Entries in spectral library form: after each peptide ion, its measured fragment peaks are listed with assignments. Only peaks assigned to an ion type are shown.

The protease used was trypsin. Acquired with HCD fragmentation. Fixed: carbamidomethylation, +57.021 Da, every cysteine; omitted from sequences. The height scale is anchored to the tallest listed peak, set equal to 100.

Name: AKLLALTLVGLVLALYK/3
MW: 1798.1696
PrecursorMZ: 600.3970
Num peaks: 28
129.101 100 y1-H2O
130.084 21 y1-NH3
136.074 52 imm. Y
147.111 43 y1
200.137 19 b2
270.178 36 int. LVG
284.194 28 int. VLA
292.162 12 y2-H2O
298.209 35 int. LLA
310.172 62 y2
313.219 11 b3
355.266 12 int. KLL
383.259 14 int. LVGL
397.279 15 int. LVLA
423.253 35 y3
426.304 35 b4
494.290 34 y4
497.339 15 b5
607.371 64 y5
610.423 15 b6
693.459 42 b7-H2O
706.444 41 y6
711.475 29 b7
806.544 14 b8-H2O
819.525 17 y7
824.549 17 b8
876.543 57 y8
975.609 14 y9
Confidence: 99%